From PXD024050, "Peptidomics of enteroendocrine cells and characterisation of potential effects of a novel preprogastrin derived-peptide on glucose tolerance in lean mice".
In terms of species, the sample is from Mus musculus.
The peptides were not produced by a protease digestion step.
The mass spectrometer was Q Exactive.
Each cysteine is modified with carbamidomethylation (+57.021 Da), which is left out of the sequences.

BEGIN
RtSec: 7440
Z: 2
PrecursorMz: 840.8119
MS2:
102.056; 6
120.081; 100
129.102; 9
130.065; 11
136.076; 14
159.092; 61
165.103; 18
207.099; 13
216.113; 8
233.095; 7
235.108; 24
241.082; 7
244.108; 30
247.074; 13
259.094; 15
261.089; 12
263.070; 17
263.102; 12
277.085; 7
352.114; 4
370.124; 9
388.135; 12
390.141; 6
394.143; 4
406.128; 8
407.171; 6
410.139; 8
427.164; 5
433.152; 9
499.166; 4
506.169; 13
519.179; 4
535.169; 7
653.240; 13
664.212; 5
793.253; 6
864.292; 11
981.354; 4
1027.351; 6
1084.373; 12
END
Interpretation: M(ox)EEEEEAYGWMDF-(amid), probability 99%
Modifications: oxidation on M1 and amidation on the C-terminus
Intensity explained: 73%
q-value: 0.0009
Fragment ions:
ion	m/z
imm(E)	102.056
imm(F)	120.081
imm(Y)	136.076
imm(W)	159.092
y1	165.103
internal-GW-CO	216.113
internal-AY	235.108
internal-EE-H2O	241.082
internal-GW	244.108
internal-MD	247.074
internal-EE	259.094
b2	277.085
internal-EEE-H2O	370.124
internal-EEE	388.135
b3	406.128
internal-YGW	407.171
internal-WMD	433.152
b4	535.169
b5	664.212
b6	793.253
b7	864.292
b8	1027.351
b9	1084.373